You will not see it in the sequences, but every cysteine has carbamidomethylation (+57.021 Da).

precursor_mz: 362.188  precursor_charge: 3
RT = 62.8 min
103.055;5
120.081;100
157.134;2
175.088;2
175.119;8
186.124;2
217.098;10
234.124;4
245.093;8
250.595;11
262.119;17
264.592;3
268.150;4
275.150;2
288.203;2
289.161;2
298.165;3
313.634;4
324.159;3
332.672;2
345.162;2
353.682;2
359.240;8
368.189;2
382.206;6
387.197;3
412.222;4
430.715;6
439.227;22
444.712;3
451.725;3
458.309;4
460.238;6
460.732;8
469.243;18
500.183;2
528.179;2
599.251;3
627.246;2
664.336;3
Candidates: {"FNVEVVAIR and a calcium ion in place of two protons (+37.947 Da), position not fixed by the fragments": 0.90}
Observed mass: 1083.542 Da
Annotated peaks: 120.081 imm(F) | 469.243 y8++ | 262.119 b2 | 359.240 y3 | 175.119 y1 | 460.732 y8-NH3++ | 245.093 b2-NH3 | 460.238 y8-H2O++ | 234.124 a2 | 412.222 y7++ | 458.309 y4 | 599.251 a5 | 288.203 y2 | 528.179 b4 | 627.246 b5 | 500.183 a4 | 275.150 y7+++ | 353.682 y6-H2O++

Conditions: The proteins were cleaved with trypsin. Spectra from Q Exactive HF, fragmentation method HCD.